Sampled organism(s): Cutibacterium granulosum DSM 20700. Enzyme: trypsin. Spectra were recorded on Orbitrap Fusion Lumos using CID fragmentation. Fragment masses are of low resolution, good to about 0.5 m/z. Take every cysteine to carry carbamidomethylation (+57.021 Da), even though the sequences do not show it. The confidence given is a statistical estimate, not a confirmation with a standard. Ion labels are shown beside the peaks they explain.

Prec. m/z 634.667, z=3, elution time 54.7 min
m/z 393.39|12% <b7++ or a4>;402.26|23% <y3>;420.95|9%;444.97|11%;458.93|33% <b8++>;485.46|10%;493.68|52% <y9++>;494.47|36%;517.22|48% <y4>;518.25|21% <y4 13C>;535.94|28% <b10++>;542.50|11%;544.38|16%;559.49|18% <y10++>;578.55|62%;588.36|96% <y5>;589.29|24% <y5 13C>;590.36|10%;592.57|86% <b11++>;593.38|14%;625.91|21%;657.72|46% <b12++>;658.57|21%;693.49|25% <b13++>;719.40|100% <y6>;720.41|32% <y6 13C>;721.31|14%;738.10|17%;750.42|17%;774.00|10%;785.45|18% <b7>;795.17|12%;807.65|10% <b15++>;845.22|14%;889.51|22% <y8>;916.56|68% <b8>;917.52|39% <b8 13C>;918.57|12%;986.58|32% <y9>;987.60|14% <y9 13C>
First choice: IGHLHLNMPGIMADLNR
Confidence in the match: 0.99
Molecular formula: C82H136N26O22S2; Share of listed intensity explained: 73%; Backbone bonds with an ion: 9 of 16; Protein match: D-3-phosphoglycerate dehydrogenase (H641_02103, U1FE84); Location: 330-346; Taxon: Cutibacterium granulosum; Neutral mass: 1900.979 Da; Residues whose order the peaks leave open: I1-N7, N16-R17